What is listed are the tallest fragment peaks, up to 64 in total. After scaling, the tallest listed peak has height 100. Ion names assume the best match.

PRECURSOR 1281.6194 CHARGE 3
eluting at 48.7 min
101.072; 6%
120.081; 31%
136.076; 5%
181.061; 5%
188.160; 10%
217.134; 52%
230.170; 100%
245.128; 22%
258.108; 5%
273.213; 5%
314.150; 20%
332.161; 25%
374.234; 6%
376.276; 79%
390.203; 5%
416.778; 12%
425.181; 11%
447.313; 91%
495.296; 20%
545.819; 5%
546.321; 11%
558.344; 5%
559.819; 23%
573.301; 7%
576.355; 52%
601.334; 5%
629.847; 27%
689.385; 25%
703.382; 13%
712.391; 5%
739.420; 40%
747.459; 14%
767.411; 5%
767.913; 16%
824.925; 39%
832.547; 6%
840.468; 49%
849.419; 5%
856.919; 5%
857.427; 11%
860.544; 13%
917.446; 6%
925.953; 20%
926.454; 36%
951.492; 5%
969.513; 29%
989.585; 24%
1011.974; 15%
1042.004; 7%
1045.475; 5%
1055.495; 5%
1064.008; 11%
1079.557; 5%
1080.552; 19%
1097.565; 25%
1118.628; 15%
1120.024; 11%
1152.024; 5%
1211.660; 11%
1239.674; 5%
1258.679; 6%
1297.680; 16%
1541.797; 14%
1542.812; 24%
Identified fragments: [(101.072, "Imm-Q"), (120.081, "Imm-F"), (136.076, "Imm-Y"), (217.134, "internal-PF-CO"), (230.170, "cleaved tag"), (245.128, "internal-PF"), (258.108, "internal-QE"), (314.150, "internal-PFS-H2O"), (332.161, "internal-PFS"), (374.234, "b2++"), (376.276, "y1"), (390.203, "b1"), (447.313, "y2"), (495.296, "b4++"), (558.344, "y3-H2O"), (559.819, "b5++"), (573.301, "internal-PFSLQ"), (576.355, "y3"), (739.420, "y4"), (747.459, "b2"), (832.547, "a3"), (840.468, "y5"), (856.919, "b10++"), (857.427, "b10++ iso1"), (860.544, "b3"), (951.492, "y6-H2O"), (969.513, "y6"), (989.585, "b4"), (1079.557, "y7-H2O"), (1080.552, "y7-NH3"), (1097.565, "y7"), (1118.628, "b5"), (1297.680, "y9"), (1541.797, "y11"), (1542.812, "y11 iso1")]
Putative peptide: [+229.1629]-C[+57.0215]K[+229.1629]LEEM[+15.9949]GFQDSDGDSQPFSLQETYEAK[+229.1629]
Assignment confidence: confident, 99%
Elemental formula: C157[13C]12H259N36[15N]3O58S2
Monoisotopic mass: 3841.8271 Da
Explained intensity: 72%
Bonds covered: 15 of 26
Organism: Mus musculus
Observed mass: 3841.836 Da

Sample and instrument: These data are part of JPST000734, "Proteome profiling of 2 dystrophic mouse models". The sample is from Mus musculus. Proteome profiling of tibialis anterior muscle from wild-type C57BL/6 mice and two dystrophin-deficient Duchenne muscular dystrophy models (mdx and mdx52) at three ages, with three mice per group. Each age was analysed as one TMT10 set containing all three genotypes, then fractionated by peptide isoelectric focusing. Experimental condition: strain: C57BL/6 background; material: tibialis anterior muscle; health: mixed: healthy and Duchenne muscular dystrophy models; multiplexed genotypes: wild type, mdx, mdx52 (3 mice each); fraction: IEF fraction 17. The enzyme used for digestion was trypsin. These are HCD spectra acquired on Q Exactive.